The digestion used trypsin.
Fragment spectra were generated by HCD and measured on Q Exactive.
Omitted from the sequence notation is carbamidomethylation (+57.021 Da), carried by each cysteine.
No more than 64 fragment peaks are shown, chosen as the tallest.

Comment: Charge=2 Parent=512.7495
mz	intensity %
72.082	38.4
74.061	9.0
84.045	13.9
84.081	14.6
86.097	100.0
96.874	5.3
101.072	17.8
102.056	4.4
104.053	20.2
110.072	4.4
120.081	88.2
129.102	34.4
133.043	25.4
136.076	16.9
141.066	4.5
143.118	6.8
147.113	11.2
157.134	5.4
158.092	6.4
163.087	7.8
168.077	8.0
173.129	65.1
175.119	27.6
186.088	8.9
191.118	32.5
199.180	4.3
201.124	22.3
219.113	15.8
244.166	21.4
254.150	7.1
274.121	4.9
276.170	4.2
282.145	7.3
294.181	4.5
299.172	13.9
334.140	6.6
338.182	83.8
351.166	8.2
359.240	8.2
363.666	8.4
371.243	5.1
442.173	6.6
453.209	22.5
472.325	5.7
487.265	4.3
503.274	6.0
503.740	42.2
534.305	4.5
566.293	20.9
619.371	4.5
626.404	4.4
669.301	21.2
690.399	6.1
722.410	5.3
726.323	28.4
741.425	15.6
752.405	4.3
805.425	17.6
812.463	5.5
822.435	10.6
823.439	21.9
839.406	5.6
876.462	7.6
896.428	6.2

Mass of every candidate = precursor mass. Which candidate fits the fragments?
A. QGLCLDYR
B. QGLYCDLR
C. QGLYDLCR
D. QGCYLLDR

A fits best. Ion types: b and y; matched: 10 for A, 7 for B, 7 for C and 4 for D.

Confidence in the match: firm
Assigned peaks:
86.097: imm. L/I
338.182: y2
503.740: prec-H2O^2
726.323: y5
175.119: y1
133.043: imm. C(cam)
453.209: y3
669.301: b6-H2O
566.293: y4
101.072: a1
136.076: imm. Y
299.172: b3
84.045: imm. Q-NH3
186.088: b2
363.666: y5^2
168.077: b2-H2O
282.145: b3-NH3
442.173: b4-NH3
158.092: a2
896.428: y7
839.406: y6
274.121: int(LC)